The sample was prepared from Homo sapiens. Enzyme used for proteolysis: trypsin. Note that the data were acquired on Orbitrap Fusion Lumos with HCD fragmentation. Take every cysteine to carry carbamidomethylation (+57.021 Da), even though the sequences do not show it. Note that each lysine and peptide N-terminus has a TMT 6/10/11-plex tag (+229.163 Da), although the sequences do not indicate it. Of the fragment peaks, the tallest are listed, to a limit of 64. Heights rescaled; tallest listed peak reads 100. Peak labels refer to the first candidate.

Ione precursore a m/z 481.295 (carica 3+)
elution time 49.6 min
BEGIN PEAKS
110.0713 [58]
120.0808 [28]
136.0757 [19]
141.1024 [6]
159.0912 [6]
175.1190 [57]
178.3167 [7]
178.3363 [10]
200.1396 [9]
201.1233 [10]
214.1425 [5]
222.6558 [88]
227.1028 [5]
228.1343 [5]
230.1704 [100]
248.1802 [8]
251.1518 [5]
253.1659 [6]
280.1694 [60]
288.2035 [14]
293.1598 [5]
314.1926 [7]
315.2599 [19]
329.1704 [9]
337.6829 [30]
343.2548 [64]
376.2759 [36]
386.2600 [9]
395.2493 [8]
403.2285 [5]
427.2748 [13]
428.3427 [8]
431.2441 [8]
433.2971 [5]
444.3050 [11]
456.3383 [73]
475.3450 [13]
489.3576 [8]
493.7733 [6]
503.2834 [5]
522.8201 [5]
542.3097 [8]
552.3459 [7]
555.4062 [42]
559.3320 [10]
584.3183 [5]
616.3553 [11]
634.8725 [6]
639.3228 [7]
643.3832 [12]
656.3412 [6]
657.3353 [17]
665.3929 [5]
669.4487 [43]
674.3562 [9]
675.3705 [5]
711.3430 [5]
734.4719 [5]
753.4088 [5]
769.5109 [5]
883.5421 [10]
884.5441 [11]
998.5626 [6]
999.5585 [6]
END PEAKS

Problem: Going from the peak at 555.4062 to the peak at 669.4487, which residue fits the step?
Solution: The interval measures 114.0425 and matches asparagine (N), residue mass 114.0429.

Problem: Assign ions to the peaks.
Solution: 230.1704 intact tag, 222.6558 y3++, 456.3383 b2, 343.2548 b1, 280.1694 y4++, 175.1190 y1, 669.4487 b4, 555.4062 b3, 337.6829 y5++, 315.2599 a1, 657.3353 y5-NH3, 427.2748 y3-NH3, 884.5441 b6 13C, 444.3050 y3, 883.5421 b6, 559.3320 y4, 674.3562 y5, 329.1704 y5-NH3++, 428.3427 a2, 542.3097 y4-NH3, 314.1926 y2-NH3, 493.7733 y8++, 656.3412 y5-H2O, 214.1425 y3-NH3++

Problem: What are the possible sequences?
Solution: LIVNVN(deam)DLRR
Match confidence: confident
Not ruled out: n/a

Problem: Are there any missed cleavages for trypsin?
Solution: Missed cleavages: 1; C-terminal to R9.